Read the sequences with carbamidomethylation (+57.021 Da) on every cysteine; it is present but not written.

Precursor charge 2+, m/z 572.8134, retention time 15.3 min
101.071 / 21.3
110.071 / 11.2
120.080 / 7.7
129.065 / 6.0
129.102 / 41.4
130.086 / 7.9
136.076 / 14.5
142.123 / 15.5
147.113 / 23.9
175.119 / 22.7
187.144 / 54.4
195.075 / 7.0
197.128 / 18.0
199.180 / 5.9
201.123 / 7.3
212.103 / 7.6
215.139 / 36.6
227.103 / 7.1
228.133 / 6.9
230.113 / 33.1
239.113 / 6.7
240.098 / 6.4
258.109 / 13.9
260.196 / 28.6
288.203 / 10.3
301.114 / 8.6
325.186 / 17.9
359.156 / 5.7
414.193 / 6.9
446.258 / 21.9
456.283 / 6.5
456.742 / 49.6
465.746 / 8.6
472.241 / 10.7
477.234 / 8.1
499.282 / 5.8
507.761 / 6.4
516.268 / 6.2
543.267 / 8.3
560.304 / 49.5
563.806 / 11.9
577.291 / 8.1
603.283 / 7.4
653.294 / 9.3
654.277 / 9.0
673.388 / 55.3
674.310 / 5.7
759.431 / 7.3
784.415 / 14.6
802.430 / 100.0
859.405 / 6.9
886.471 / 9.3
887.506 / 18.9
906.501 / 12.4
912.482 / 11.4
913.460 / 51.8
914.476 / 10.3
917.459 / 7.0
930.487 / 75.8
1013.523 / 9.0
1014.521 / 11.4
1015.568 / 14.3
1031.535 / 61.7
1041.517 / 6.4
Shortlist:
1. ITQEINGELK [confident, 99%]
Mods: none; Theoretical neutral mass: 1143.6136 Da; Bonds covered: 8 of 9; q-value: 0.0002; Source protein: Transcriptional activator HlyU (VC_A0562, Q9KM27); Taxon: Vibrio cholerae; Precursor neutral mass: 1143.612 Da
Assignments: y7 at 802.430, y8 at 930.487, y9 at 1031.535, y6 at 673.388, a2 at 187.144, y8-NH3 at 913.460, y8-H2O++ at 456.742, y5 at 560.304, y1-H2O at 129.102, b2 at 215.139, int(TQ) at 230.113, y2 at 260.196, y1 at 147.113, y4 at 446.258, Q immonium at 101.071, b2-H2O at 197.128, b3-H2O at 325.186, y7-H2O at 784.415, int(QE) at 258.109, p-H2O++ at 563.806, y9-NH3 at 1014.521, y8-H2O at 912.482, b4 at 472.241, y9-H2O at 1013.523, int(NGE) at 301.114, y8++ at 465.746, y1-NH3 at 130.086, int(TQ-H2O) at 212.103, int(IN) at 228.133, int(QE-H2O) at 240.098, y9-NH3++ at 507.761, y9++ at 516.268, int(TQE) at 359.156

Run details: Organism: Vibrio cholerae O1 biovar El Tor str. N16961. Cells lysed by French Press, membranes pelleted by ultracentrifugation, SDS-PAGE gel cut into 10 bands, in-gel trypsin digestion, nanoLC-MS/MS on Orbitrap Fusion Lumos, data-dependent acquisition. Sample details: strain: N16961; material: membrane fraction; fraction: gel band 10. Peptides were generated by digestion with trypsin. Note that the instrument was Orbitrap Fusion Lumos.